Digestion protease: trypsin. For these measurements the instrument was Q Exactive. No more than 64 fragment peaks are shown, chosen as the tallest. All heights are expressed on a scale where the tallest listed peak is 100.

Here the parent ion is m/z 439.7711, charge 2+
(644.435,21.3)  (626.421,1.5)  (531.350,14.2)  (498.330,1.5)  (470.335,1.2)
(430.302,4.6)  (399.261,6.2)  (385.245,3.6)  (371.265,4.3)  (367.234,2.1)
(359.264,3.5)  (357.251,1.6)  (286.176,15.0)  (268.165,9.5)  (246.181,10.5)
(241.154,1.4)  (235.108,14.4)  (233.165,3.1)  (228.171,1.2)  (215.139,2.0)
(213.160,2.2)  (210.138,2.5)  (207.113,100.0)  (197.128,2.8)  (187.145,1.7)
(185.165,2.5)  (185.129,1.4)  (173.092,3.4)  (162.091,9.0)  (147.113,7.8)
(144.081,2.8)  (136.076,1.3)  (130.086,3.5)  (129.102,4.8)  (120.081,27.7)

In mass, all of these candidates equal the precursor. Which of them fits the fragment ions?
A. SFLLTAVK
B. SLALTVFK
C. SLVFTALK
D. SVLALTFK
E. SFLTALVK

Result: E, SFLTALVK.

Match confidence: almost certain
Peak labels: Imm-F = 120.081, y1-H2O = 129.102, y1-NH3 = 130.086, y1 = 147.113, int TA = 173.092, int AL = 185.129, int LV-CO = 185.165, int LT-CO = 187.145, int LT-H2O = 197.128, a2 = 207.113, int LV = 213.160, int LT = 215.139, y2-H2O = 228.171, b2 = 235.108, y2 = 246.181, int LTA-H2O = 268.165, int LTA = 286.176, y3 = 359.264, int TALV = 385.245, int LTAL = 399.261, y4 = 430.302, y5 = 531.350, y6-H2O = 626.421, y6 = 644.435